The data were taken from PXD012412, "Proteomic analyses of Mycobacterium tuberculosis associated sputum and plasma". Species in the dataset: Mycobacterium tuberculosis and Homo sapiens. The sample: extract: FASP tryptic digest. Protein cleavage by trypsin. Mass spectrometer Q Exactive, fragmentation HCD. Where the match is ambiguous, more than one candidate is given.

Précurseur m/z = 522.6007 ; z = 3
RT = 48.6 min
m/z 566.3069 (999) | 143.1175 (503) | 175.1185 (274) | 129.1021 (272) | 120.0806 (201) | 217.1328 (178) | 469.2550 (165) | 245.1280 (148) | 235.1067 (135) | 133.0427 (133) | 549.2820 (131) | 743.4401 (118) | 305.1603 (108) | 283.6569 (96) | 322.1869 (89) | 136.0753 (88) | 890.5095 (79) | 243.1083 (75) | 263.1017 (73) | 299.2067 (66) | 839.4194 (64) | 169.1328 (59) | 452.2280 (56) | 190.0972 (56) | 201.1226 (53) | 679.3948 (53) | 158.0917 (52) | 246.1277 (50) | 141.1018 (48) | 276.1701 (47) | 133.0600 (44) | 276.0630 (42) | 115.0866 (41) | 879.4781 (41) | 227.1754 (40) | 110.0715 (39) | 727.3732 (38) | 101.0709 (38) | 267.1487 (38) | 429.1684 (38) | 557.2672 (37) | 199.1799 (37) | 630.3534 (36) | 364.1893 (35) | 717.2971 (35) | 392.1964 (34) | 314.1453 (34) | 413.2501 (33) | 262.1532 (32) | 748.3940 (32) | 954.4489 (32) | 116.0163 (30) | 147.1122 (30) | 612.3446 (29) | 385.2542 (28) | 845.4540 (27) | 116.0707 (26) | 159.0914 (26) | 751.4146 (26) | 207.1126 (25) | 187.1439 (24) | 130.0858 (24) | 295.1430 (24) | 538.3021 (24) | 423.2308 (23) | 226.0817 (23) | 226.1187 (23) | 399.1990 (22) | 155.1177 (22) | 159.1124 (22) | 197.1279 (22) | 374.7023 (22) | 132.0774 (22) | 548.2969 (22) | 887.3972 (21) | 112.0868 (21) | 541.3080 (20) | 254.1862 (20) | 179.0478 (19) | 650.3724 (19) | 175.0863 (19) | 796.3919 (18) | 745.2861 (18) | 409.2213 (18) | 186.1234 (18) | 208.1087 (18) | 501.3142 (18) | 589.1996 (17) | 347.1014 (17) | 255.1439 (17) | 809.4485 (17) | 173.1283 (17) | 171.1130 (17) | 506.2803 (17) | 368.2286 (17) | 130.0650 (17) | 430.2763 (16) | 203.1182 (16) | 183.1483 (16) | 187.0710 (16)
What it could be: {"(cam)-IKNQADC(cam)IPFFR": "75%", "IK(cam)NQADC(cam)IPFFR": "10%"}
Taxon: Homo sapiens; Precursor neutral mass: 1564.780 Da
Assignments (first sequence): 175.1185 = y1+ | 322.1869 = y2+ | 469.2550 = y3+ | 566.3069 = y4+ | 283.6569 = y4++ | 679.3948 = y5+ | 839.4194 = y6+ | 954.4489 = y7+ | 171.1130 = b1+ | 299.2067 = b2+ | 413.2501 = b3+ | 541.3080 = b4+ | 612.3446 = b5+ | 727.3732 = b6+ | 364.1893 = b6++ | 887.3972 = b7+ | 158.0917 = y1-NH3+ | 305.1603 = y2-NH3+ | 452.2280 = y3-NH3+ | 548.2969 = y4-H2O+ | 141.1018 = b2-H2O++ | 262.1532 = b4-H2O++ | 143.1175 = a1+ | 385.2542 = a3+ | 187.0710 = internal-AD | 217.1328 = internal-PF-CO | 243.1083 = internal-NQ | 245.1280 = internal-PF | 267.1487 = internal-FF-CO | 276.0630 = internal-DC(cam) | 295.1430 = internal-FF | 314.1453 = internal-NQA | 347.1014 = internal-ADC(cam) | 392.1964 = internal-PFF | 429.1684 = internal-NQAD | 101.0709 = immonium Q | 112.0868 = immonium R-NH3 | 120.0806 = immonium F | 133.0427 = immonium C(cam)